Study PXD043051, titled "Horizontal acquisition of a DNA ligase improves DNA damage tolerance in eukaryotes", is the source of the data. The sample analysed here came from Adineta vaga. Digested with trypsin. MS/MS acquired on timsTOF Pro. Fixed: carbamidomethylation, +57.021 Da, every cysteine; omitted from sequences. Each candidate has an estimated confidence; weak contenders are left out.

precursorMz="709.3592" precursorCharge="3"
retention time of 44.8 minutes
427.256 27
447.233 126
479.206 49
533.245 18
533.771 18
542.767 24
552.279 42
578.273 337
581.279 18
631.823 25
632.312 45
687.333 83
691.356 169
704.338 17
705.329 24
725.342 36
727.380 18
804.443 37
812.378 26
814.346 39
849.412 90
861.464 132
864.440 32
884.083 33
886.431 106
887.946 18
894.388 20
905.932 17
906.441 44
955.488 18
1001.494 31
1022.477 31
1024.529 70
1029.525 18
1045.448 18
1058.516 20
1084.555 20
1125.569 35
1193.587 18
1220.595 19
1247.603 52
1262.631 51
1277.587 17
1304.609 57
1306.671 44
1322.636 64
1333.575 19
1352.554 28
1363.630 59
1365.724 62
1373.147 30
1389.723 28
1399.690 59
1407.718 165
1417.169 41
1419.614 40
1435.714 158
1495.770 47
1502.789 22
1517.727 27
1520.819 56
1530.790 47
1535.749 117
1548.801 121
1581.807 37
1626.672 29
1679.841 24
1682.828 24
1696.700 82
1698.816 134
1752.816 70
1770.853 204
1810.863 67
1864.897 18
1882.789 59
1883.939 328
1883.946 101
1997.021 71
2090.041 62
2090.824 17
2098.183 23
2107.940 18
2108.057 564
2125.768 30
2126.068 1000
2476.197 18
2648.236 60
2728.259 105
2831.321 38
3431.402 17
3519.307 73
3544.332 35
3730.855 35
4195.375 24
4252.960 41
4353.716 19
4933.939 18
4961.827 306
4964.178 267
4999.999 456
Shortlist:
* ELLAYHHHTYGLIMGGTGR, probability 99%
Error: +1.4 ppm
Backbone bonds with an ion: 13 of 18
Measured neutral mass: 2125.056 Da
Stretches of unproven order: Y5-H6, G15-R19
Explained peaks: 447.233 is y5 | 578.273 is y6 | 691.356 is y7 | 804.443 is y8 | 861.464 is y9 | 1024.529 is y10 | 1125.569 is y11 | 1262.631 is y12 | 631.823 is y12 2+ | 1399.690 is y13 | 1770.853 is y16 | 1883.939 is y17 | 1997.021 is y18 | 427.256 is b4 | 727.380 is b6 | 864.440 is b7 | 1001.494 is b8 | 1322.636 is b11 | 1435.714 is b12 | 1548.801 is b13 | 1679.841 is b14 | 542.767 is b9-H2O 2+ | 1247.603 is b10-H2O | 1304.609 is b11-H2O | 1530.790 is b13-H2O | 1407.718 is a12 | 2126.068 is p